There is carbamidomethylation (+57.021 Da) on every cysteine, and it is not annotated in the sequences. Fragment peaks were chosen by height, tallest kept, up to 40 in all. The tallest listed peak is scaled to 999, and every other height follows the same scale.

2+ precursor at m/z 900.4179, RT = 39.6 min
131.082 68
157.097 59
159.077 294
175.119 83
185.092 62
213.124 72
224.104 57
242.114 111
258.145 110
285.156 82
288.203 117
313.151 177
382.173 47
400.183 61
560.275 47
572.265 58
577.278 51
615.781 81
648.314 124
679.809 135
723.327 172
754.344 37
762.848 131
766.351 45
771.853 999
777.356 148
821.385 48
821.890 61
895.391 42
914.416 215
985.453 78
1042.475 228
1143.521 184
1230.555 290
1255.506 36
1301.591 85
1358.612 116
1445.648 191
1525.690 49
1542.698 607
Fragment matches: 131.082 is a2+ | 157.097 is int. PS-CO | 159.077 is b2+ | 175.119 is y1+ | 185.092 is int. PS | 224.104 is int. PSG-H2O | 242.114 is int. PSG | 258.145 is b3+ | 288.203 is y2+ | 313.151 is int. PSGA | 400.183 is int. PSGAS | 572.265 is y10++ | 577.278 is y4+ | 615.781 is y11++ | 648.314 is y5+ | 679.809 is y13++ | 723.327 is y14++ | 762.848 is y15-H2O++ | 771.853 is y15++ | 777.356 is y6+ | 821.385 is y16++ | 821.890 is y16++ isotope | 914.416 is y7+ | 985.453 is y8+ | 1042.475 is y9+ | 1143.521 is y10+ | 1230.555 is y11+ | 1301.591 is y12+ | 1358.612 is y13+ | 1445.648 is y14+ | 1542.698 is y15+
Sequence: SAVPSGASTGAHEACELR
How sure: confident, 99%
Mods: only the fixed ones
Formula: C72H118N24O28S
Precursor error: -3.1 ppm
Matched intensity: 92%
Precursor neutral mass: 1798.821 Da

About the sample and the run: Sample details: organism: Blastocrithidia nonstop; strain: p57; material: cells; extract: tryptic peptides (FASP). Digestion: trypsin. These are HCD spectra acquired on LTQ Orbitrap Elite.